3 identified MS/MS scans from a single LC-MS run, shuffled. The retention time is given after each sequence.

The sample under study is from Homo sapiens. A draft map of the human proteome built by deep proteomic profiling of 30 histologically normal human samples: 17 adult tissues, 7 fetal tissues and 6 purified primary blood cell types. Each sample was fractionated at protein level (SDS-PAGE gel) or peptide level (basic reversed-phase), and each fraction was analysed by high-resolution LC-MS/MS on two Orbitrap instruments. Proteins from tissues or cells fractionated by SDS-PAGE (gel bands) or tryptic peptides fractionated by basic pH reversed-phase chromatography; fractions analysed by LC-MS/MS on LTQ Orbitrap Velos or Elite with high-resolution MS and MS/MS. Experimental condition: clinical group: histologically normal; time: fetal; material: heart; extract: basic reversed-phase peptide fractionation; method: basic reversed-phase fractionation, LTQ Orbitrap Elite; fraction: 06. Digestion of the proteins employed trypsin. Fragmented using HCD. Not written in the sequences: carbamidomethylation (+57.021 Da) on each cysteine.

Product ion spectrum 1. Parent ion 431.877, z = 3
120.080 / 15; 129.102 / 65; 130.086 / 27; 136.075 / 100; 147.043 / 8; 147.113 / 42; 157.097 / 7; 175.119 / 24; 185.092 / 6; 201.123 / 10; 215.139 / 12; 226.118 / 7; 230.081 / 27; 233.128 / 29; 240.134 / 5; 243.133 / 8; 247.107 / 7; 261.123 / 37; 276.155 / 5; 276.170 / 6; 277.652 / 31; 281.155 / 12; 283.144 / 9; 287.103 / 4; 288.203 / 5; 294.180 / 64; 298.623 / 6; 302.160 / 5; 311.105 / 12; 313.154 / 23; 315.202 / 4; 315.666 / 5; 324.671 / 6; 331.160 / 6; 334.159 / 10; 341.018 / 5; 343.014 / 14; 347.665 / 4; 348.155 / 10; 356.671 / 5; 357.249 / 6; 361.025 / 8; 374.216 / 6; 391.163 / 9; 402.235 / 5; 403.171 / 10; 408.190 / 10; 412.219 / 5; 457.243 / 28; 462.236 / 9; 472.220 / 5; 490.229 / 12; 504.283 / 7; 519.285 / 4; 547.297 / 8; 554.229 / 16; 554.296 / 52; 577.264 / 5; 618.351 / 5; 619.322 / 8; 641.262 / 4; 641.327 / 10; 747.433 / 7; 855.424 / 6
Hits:
* YM(ox)KDVSPYFK - high, 99%
Labelled peaks: immonium F 120.08; y1-H2O 129.10; y1-NH3 130.09; immonium Y 136.08; y1 147.11; internal SP-CO 157.10; internal SP 185.09; internal PY-CO 233.13; b2-CH4SO 247.11; internal PY 261.12; y2-H2O 276.17; y4²⁺ 277.65; y2 294.18; b2 311.11; internal SPY 348.16; internal M(ox)KD 391.16; internal PYF 408.19; y3 457.24; b4-CH4SO 490.23; b4 554.23; y4 554.30; y5 641.33; y7 855.42
RT (min): 25.4

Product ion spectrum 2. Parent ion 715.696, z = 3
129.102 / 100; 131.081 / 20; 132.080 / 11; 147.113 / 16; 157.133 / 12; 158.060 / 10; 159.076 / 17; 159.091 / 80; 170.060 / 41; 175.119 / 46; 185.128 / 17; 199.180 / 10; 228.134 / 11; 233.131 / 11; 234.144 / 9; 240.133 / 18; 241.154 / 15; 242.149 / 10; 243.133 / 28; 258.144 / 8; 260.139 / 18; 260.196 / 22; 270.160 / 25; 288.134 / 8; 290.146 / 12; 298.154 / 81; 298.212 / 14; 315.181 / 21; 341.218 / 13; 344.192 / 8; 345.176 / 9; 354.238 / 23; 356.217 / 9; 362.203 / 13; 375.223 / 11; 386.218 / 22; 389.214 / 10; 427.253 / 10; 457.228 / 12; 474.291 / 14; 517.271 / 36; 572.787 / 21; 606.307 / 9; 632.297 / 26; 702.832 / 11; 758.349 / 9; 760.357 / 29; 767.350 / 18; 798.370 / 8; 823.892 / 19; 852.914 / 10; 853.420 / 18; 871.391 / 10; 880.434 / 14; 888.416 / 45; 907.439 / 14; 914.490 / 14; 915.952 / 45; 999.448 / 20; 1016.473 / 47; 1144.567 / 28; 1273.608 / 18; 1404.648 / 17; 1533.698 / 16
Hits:
* WKALIEMEKQQQDQVDR - high, 99%
Labelled peaks: internal AL-CO 157.13; immonium W 159.09; y1 175.12; internal AL 185.13; internal QV 228.13; internal EK-H2O 240.13; internal IE 243.13; internal EK 258.14; y2 290.15; b2-NH3 298.15; internal ALI 298.21; b2 315.18; internal LIE 356.22; b3 386.22; y3 389.21; internal ALIE 427.25; y4 517.27; y9²⁺ 572.79; y5 632.30; y11²⁺ 702.83; y12-H2O²⁺ 758.35; y6 760.36; y12²⁺ 767.35; y13²⁺ 823.89; y7-NH3 871.39; y14²⁺ 880.43; y7 888.42; y15-NH3²⁺ 907.44; y15²⁺ 915.95; y8-NH3 999.45; y8 1016.47; y9 1144.57; y10 1273.61; y11 1404.65; y12 1533.70
RT (min): 34.9

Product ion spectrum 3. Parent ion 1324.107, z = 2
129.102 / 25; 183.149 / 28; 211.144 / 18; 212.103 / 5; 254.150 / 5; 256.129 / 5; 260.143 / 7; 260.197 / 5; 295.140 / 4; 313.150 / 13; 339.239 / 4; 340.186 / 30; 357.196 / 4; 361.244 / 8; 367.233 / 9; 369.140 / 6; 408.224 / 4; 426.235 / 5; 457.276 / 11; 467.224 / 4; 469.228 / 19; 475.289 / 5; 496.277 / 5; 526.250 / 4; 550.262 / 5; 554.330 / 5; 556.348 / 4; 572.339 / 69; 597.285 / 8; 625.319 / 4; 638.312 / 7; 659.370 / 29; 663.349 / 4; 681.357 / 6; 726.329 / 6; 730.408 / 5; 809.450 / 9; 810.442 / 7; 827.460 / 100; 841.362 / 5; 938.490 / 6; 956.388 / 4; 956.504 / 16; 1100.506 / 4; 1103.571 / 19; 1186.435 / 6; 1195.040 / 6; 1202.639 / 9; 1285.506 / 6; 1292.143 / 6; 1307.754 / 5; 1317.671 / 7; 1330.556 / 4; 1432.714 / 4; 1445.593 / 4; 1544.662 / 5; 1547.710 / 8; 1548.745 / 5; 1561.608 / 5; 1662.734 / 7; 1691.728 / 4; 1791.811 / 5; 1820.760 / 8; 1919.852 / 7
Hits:
* MKPIEEGAEDDDDVFEPASPNTLK - high, 99%
Labelled peaks: y1-H2O 129.10; internal PI-CO 183.15; internal PI 211.14; internal PN 212.10; internal PAS 256.13; b2 260.14; y2 260.20; internal PNT-H2O 295.14; internal PNT 313.15; internal KPI 339.24; internal PIE 340.19; b3 357.20; y3 361.24; internal PNTL 426.24; y4-H2O 457.28; internal PASPN 467.22; internal PIEE 469.23; y4 475.29; internal PIEEG 526.25; y5-H2O 554.33; y5 572.34; internal PIEEGA 597.29; y6 659.37; y7 730.41; y8-H2O 809.45; y8-NH3 810.44; y8 827.46; y9-H2O 938.49; y9 956.50; b10 1100.51; y10 1103.57; y11 1202.64; y12 1317.67; b12 1330.56; y13 1432.71; b13 1445.59; b14 1544.66; y14 1547.71; y15 1662.73; b15 1691.73; y16 1791.81; b16 1820.76; y18 1919.85
RT (min): 40.5